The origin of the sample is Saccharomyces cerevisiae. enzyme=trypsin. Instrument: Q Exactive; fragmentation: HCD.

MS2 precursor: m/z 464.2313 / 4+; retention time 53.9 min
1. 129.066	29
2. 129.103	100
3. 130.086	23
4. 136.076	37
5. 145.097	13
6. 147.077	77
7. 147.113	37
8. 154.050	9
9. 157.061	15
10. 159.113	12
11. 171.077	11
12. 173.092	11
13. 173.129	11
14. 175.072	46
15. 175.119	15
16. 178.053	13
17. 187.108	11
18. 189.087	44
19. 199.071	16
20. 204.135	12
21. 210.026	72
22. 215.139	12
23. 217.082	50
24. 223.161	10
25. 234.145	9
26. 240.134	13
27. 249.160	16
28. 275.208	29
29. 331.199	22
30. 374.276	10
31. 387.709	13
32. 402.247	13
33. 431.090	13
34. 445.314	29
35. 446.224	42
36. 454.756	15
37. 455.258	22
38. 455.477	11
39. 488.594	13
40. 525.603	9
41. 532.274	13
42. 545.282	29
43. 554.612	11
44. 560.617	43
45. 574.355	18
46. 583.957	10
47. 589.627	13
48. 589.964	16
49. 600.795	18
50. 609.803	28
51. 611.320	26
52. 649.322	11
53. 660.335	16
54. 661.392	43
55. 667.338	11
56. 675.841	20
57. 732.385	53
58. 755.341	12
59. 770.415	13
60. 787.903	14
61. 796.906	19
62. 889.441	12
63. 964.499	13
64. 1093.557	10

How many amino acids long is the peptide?
17 residues in total.

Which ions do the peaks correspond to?
129.103 = y1-H2O | 130.086 = y1-NH3 | 147.077 = a2 | 147.113 = y1 | 157.061 = b2-H2O | 175.072 = b2 | 189.087 = internal-SE-CO | 199.071 = internal-SE-H2O | 217.082 = internal-SE | 223.161 = y4^2+ | 275.208 = y2 | 331.199 = y6^2+ | 374.276 = y3 | 445.314 = y4 | 488.594 = y13^3+ | 560.617 = y15^3+ | 574.355 = y5 | 589.627 = y16^3+ | 589.964 = y16^3+ isotope | 611.320 = y11^2+ | 661.392 = y6 | 675.841 = y12^2+ | 732.385 = y13^2+ | 787.903 = y14-H2O^2+ | 796.906 = y14^2+ | 964.499 = y9

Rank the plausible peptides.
{"SSSELEKESSESEAVKK": 0.99}

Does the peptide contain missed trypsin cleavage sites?
2, located after K7 and K16.

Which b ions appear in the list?
b2.

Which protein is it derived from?
Proteasome-interacting protein CIC1 (CIC1, P38779), residues 357 to 373.

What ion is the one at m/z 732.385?
The signal at m/z 732.385 is annotated y13^2+: the last 13 residues (LEKESSESEAVKK), charge 2+.